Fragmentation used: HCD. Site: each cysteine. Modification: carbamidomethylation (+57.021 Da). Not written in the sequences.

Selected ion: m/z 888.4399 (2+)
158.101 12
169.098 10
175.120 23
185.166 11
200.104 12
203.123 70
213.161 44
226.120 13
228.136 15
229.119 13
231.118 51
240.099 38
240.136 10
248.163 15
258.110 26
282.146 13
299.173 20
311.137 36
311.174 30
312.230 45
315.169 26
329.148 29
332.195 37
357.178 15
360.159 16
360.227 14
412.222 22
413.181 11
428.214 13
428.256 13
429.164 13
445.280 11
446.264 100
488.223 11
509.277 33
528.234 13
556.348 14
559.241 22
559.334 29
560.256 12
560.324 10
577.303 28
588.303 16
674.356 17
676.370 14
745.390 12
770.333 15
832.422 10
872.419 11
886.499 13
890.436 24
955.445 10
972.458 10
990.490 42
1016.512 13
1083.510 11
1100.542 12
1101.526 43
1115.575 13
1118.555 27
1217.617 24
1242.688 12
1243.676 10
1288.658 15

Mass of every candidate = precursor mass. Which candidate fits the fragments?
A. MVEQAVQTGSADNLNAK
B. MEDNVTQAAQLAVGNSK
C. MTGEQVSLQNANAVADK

Answer: A

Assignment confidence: secure, 99%
Peak identities:
m/z 203.123: a2
m/z 231.118: b2
m/z 299.173: internal QAV
m/z 311.137: internal EQA-H2O
m/z 315.169: y3-NH3
m/z 329.148: internal EQA
m/z 332.195: y3
m/z 357.178: internal VEQ
m/z 360.159: b3
m/z 428.214: internal VEQA
m/z 428.256: y4-NH3
m/z 445.280: y4
m/z 488.223: b4
m/z 674.356: y6
m/z 745.390: y7
m/z 832.422: y8
m/z 872.419: y9-NH3
m/z 990.490: y10
m/z 1100.542: y11-H2O
m/z 1101.526: y11-NH3
m/z 1118.555: y11
m/z 1217.617: y12
m/z 1288.658: y13